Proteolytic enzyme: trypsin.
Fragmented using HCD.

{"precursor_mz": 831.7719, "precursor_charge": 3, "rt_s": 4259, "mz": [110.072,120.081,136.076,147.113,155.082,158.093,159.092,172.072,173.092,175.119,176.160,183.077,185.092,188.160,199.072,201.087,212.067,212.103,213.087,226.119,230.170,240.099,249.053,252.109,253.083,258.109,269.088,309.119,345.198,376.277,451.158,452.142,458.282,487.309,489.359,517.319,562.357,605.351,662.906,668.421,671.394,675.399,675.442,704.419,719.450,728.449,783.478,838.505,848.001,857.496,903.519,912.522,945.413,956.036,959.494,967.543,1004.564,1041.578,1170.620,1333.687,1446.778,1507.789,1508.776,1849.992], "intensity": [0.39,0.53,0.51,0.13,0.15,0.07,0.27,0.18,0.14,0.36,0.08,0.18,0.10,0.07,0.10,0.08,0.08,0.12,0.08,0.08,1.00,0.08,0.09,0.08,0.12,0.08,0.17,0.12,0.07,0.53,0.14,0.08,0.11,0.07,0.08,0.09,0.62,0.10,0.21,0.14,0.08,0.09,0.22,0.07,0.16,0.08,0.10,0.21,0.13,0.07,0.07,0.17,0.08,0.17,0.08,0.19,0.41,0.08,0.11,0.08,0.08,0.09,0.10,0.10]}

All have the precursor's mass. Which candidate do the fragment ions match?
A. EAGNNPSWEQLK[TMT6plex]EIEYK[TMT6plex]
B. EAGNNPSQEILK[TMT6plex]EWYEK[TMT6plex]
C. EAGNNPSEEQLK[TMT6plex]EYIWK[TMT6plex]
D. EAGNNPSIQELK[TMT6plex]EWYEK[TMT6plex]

Answer: C, EAGNNPSEEQLK[TMT6plex]EYIWK[TMT6plex].

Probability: 0.99
What each peak is: 376.277 = y1 | 562.357 = y2 | 675.442 = y3 | 838.505 = y4 | 967.543 = y5 | 662.906 = y6^2+ | 719.450 = y7^2+ | 783.478 = y8^2+ | 848.001 = y9^2+ | 912.522 = y10^2+ | 956.036 = y11^2+ | 1004.564 = y12^2+ | 201.087 = b2 | 258.109 = b3 | 903.519 = y10-H2O^2+ | 183.077 = b2-H2O | 240.099 = b3-H2O | 173.092 = a2 | 172.072 = int(GN) | 185.092 = int(PS) | 212.103 = int(NP) | 487.309 = int(K[TMT6plex]E) | 728.449 = int(EQLK[TMT6plex]) | 136.076 = imm. Y | 159.092 = imm. W | 230.170 = tag ion